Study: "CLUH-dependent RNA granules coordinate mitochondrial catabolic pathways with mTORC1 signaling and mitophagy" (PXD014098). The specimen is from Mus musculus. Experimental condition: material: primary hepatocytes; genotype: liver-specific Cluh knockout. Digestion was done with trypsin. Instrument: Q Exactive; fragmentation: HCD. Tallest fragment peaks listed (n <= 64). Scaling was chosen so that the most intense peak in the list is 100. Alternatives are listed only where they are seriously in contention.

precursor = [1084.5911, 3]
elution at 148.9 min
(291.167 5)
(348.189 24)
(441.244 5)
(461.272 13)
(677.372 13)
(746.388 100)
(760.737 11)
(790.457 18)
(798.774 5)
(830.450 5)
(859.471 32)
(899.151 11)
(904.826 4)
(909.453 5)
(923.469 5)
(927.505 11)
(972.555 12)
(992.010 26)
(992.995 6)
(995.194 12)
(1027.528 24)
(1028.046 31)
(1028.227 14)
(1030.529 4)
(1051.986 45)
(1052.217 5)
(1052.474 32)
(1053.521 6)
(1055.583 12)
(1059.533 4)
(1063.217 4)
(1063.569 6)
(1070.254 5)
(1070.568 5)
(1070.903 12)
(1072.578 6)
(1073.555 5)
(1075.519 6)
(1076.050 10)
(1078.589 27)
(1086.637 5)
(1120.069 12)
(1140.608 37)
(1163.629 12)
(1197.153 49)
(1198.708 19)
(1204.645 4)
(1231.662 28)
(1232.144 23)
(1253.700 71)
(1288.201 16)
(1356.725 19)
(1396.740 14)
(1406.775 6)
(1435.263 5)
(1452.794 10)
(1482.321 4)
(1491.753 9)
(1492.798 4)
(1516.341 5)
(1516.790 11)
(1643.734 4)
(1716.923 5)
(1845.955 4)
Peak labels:
y_3 +SGK 291.17
y_4 +G 348.19
y_5 +L 461.27
y_8 +PGM 746.39
y_9 +L 859.47
y_10 +L 972.56
y_12 +IL 1198.71
y_23^2 1231.66
y_24^2 +L 1288.20
y_25^2 +H 1356.73
b_5 441.24
b_7 +VH 677.37
b_8 +L 790.46
b_9 +H 927.51
b_15^2 830.45
b_16 +G 1716.92
b_17 +E 1845.96
b_17^2 923.47
b_18^2 +H 992.01
b_19^2 +A 1027.53
b_21^2 +IL 1140.61
b_22^2 +L 1197.15
b_23^2 +L 1253.70
b_27^2 1452.79
b_10-H2O 1072.58
b_10-NH3 1073.56
p-H2O^3 1078.59
Top hit: VAVNGVHLHYQRVGEGEHAILLLPGMLGSGK
Assignment confidence: 99%
Competing matches: none in contention
Modified residues: none
Calculated monoisotopic mass: 3250.7397 Da
Error: +3.6 ppm
Intensity explained: 61%
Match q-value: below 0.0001
From protein: Serine hydrolase BPHL (Bphl, Q8R164)
Organism: Mus musculus
Measured neutral mass: 3250.751 Da